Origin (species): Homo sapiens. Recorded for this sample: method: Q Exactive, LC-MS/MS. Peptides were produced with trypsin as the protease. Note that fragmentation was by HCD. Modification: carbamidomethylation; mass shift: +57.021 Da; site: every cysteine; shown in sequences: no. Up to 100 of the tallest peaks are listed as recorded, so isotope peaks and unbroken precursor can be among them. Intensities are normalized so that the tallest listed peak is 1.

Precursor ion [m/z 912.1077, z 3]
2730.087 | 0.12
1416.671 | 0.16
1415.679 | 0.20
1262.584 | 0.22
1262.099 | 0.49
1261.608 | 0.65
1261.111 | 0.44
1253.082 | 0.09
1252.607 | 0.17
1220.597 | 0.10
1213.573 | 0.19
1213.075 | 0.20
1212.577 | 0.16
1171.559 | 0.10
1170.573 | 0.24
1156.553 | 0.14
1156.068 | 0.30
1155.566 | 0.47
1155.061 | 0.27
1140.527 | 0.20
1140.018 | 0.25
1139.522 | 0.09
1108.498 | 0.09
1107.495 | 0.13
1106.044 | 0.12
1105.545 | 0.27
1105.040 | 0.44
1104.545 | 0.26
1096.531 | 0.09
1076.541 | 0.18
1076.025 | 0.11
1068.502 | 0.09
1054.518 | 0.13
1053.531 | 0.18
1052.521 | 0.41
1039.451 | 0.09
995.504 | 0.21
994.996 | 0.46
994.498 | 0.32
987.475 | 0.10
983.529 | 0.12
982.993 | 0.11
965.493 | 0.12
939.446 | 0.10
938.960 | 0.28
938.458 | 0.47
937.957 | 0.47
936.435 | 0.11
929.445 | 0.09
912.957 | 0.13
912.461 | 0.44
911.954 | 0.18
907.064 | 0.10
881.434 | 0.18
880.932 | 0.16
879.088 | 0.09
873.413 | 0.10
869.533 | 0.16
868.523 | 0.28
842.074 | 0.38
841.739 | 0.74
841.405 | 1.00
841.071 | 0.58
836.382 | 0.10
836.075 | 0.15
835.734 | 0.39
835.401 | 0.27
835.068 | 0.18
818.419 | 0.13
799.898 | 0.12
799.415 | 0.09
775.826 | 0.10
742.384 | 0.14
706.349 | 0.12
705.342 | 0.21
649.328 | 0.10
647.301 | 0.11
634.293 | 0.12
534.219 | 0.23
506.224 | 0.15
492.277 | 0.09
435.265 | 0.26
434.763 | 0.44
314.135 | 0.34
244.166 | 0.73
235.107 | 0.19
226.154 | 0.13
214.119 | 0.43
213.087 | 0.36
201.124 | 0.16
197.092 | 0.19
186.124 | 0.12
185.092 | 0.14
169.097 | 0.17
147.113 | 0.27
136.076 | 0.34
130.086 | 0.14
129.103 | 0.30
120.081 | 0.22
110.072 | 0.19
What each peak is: 110.07 imm. H, 120.08 imm. F, 129.10 y1-18, 130.09 y1-17, 136.08 imm. Y, 147.11 y1, 186.12 a2, 197.09 b2-17, 214.12 b2, 226.15 y2-18, 244.17 y2, 314.14 internal-PDT, 434.76 y7^2, 435.27 y7^2 13C, 492.28 y8^2, 506.22 internal-INYD, 534.22 internal-PDTGY, 647.30 internal-PDTGYI, 799.42 y13^2, 841.07 y21^3, 841.41 y21^3 13C, 841.74 y21^3 13C2, 842.07 y21^3 13C3, 868.52 y7, 869.53 y7 13C, 879.09 y22^3, 880.93 y14^2, 881.43 y14^2 13C, 929.45 y15-17^2, 937.96 y15^2, 938.46 y15^2 13C, 938.96 y15^2 13C2, 983.53 y8, 994.50 y16^2, 995.00 y16^2 13C, 995.50 y16^2 13C2, 1076.03 y17^2, 1104.55 y18^2, 1105.04 y18^2 13C, 1105.55 y18^2 13C2, 1106.04 y18^2 13C3, 1155.06 y19^2, 1155.57 y19^2 13C, 1156.07 y19^2 13C2, 1212.58 y20^2, 1213.08 y20^2 13C, 1213.57 y20^2 13C2, 1252.61 y21-17^2, 1261.11 y21^2, 1261.61 y21^2 13C, 1262.10 y21^2 13C2
Likeliest peptide: VNPDTGYINYDQLEEN[Deamidated]ARLFHPK
ID confidence: 99%
Mods: deamidation on N16
Calculated mass: 2733.3035 Da
Share of listed intensity explained: 66%
Bonds covered: 14 of 22
Protein match: Serine hydroxymethyltransferase, cytosolic (SHMT1, P34896)
Organism: Homo sapiens